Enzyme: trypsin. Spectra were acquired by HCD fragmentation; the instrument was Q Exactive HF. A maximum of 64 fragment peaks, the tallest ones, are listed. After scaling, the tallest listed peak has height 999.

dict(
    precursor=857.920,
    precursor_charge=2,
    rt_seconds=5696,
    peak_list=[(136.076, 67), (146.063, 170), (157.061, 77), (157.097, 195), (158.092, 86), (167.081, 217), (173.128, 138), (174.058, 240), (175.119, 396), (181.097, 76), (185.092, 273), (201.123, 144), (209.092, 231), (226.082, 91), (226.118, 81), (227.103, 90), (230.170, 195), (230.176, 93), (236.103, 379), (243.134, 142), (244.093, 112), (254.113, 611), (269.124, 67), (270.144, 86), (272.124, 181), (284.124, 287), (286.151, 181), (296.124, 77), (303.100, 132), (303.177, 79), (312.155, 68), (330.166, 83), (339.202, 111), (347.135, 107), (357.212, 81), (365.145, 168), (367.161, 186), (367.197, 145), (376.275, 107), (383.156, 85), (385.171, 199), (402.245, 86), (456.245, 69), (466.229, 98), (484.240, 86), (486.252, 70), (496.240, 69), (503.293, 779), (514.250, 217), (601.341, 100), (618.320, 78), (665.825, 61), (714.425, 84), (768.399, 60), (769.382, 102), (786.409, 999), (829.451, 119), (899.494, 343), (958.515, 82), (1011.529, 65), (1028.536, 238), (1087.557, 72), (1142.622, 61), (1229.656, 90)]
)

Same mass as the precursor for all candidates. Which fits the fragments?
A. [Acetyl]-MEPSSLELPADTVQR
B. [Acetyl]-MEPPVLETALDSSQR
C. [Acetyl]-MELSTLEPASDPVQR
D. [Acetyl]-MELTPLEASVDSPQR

A = [Acetyl]-MEPSSLELPADTVQR. b and y ion matches: 10 for A, 4 for B, 5 for C and 4 for D.

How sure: 0.99
Interpreted peaks: 146.063: a(1) | 158.092: y(1)-NH3 | 174.058: b(1) | 175.119: y(1) | 254.113: int. PSS-H2O | 272.124: int. PSS | 284.124: int. PAD | 286.151: y(2)-NH3 | 303.100: b(2) | 303.177: y(2) | 312.155: int. SLE-H2O | 330.166: int. SLE | 385.171: int. PADT | 402.245: y(3) | 484.240: int. PADTV | 503.293: y(4) | 514.250: int. PSSLE | 618.320: y(5) | 768.399: y(7)-H2O | 769.382: y(7)-NH3 | 786.409: y(7) | 899.494: y(8) | 1028.536: y(9)